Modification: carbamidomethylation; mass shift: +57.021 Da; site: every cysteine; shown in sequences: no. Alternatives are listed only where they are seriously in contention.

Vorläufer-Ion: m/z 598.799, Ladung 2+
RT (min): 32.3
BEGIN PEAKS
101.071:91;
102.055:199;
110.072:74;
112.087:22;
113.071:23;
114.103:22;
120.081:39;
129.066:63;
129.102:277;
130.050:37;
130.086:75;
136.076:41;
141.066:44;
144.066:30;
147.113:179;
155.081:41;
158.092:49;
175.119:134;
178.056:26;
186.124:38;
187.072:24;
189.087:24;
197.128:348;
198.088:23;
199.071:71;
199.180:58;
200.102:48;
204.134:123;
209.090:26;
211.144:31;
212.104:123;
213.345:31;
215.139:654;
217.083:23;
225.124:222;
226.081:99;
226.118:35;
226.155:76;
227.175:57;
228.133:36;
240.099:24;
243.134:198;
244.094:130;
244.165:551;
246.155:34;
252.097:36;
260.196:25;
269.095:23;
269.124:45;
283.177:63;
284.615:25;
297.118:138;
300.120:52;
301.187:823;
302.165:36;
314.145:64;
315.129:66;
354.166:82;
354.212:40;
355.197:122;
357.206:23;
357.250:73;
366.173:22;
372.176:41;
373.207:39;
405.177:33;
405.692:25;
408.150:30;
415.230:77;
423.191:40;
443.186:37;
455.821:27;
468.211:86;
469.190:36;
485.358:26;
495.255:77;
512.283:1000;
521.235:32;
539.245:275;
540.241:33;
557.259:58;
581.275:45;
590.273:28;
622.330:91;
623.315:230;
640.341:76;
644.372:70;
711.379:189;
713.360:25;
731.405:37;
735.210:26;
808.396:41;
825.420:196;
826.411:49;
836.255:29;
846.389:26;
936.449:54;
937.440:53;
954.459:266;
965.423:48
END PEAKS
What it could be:
* ELENAQPNPGK, 0.99
PTMs: none; Theoretical neutral mass: 1195.5833 Da; Share of listed intensity explained: 67%; Backbone bonds with an ion: 9 of 10; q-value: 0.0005; From protein: Sodium-dependent phosphate transport protein 2B (Slc34a2, Q9DBP0); Position in protein: 6-16; Taxon: Mus musculus; Residues the ladder does not order: E1-L2
Explained peaks: {"Q immonium": 101.071, "a1": 102.055, "y1-H2O": 129.102, "y1-NH3": 130.086, "y1": 147.113, "int. PG": 155.081, "y2-H2O": 186.124, "int. AQ": 200.102, "y2": 204.134, "int. PN": 212.104, "a2": 215.139, "b2-H2O": 225.124, "int. EN-H2O": 226.081, "int. QP": 226.118, "b2": 243.134, "int. EN": 244.094, "int. NPG": 269.124, "y3-H2O": 283.177, "int. ENA-H2O": 297.118, "y3": 301.187, "int. NAQ": 314.145, "int. ENA": 315.129, "b3-H2O": 354.166, "b3": 372.176, "y4": 415.230, "int. ENAQ": 443.186, "b4-H2O": 468.211, "b4-NH3": 469.190, "y5-NH3": 495.255, "y5": 512.283, "b5-H2O": 539.245, "b5": 557.259, "y6-NH3": 623.315, "y6": 640.341, "y7": 711.379, "y8-NH3": 808.396, "y8": 825.420, "y9-H2O": 936.449, "y9-NH3": 937.440, "y9": 954.459}

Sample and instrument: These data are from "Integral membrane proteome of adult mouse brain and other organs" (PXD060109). organism=Mus musculus. Sample conditions: genotype: wild type; material: intestine; extract: integral membrane fraction (carbonate-extracted); time: adult. Digestion was done with trypsin.